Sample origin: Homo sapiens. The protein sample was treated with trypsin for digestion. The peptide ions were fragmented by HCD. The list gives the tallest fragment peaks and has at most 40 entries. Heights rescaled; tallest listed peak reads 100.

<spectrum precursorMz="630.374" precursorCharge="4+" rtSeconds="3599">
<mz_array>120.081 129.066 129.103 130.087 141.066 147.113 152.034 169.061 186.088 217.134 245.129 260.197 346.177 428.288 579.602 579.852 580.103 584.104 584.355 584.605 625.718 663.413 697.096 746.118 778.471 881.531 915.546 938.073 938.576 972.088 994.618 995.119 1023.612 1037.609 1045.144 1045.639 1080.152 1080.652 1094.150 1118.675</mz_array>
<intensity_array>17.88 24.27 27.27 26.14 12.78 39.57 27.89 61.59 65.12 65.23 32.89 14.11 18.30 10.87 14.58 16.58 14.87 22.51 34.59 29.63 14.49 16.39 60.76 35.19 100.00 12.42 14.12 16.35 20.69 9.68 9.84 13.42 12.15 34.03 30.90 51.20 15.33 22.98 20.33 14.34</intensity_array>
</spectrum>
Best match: GQPFTIILYFRAPVRAFLPALK - 0.90
Mods: none
Molecular formula: C124H192N30O26
Matched intensity: 78%
Bond coverage: 9 of 21
Annotation: 147.113 = y1, 260.197 = y2, 428.288 = y4, 881.531 = y15++, 938.073 = y16++, 625.718 = y16+++, 994.618 = y17++, 663.413 = y17+++, 1045.144 = y18++, 697.096 = y18+++, 1118.675 = y19++, 746.118 = y19+++, 778.471 = y20+++, 584.104 = y20++++, 186.088 = b2, 129.103 = y1-H2O, 130.087 = y1-NH3, 169.061 = b2-NH3, 217.134 = PF-CO internal, 245.129 = PF internal, 346.177 = PFT internal, 120.081 = imm F, 584.355 = y20++++ iso1, 584.605 = y20++++ iso2, 938.576 = y16++ iso1, 995.119 = y17++ iso1, 1045.639 = y18++ iso1